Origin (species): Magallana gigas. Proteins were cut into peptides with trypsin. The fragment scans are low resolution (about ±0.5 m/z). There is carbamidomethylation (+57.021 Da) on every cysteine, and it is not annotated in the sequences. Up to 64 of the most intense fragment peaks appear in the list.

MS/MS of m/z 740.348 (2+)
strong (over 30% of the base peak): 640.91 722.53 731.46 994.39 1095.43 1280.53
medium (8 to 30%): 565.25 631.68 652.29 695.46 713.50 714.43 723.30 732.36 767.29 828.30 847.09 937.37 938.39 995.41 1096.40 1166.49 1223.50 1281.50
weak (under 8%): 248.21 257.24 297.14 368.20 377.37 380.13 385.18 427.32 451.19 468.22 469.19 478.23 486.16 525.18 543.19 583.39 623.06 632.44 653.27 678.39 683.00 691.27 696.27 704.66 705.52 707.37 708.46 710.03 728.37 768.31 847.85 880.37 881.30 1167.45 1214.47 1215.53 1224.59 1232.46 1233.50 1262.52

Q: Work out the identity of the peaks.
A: 248.21 y2 +TK; 478.23 y4 +TE; 565.25 y5 +S; 652.29 y6 +S; 767.29 y7 +D; 880.37 y8 +L; 937.37 y9 +G; 994.39 y10 +G; 1095.43 y11 +T; 1166.49 y12 +A; 1223.50 y13 +G; 1280.53 y14 +G; 640.91 y14(2+); 385.18 b5; 486.16 b6 +T; 543.19 b7 +G; 828.30 b10 +GLD; 1232.46 b14; 1262.52 y14-H2O; 297.14 b4-NH3; 368.20 b5-NH3; 468.22 b6-H2O; 525.18 b7-H2O; 1214.47 b14-H2O; 731.46 prec-H2O(2+); 653.27 y6 M+1; 768.31 y7 M+1; 881.30 y8 M+1; 938.39 y9 M+1; 995.41 y10 M+1; 1096.40 y11 M+1; 1167.45 y12 M+1; 1224.59 y13 M+1; 1233.50 b14 M+1; 1281.50 y14 M+1

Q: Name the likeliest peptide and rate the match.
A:
* AQGGATGGLDSSTETK - 0.99

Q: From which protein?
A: E3 ubiquitin-protein ligase MIB2 (CGI_10020677, K1RW92), residues 665 to 680 (other genes whose proteins hold it: 3).

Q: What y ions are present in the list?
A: y2, y4, y5, y6, y7, y8, y9, y10, y11, y12, y13 and y14.

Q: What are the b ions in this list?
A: b5, b6, b7, b10 and b14.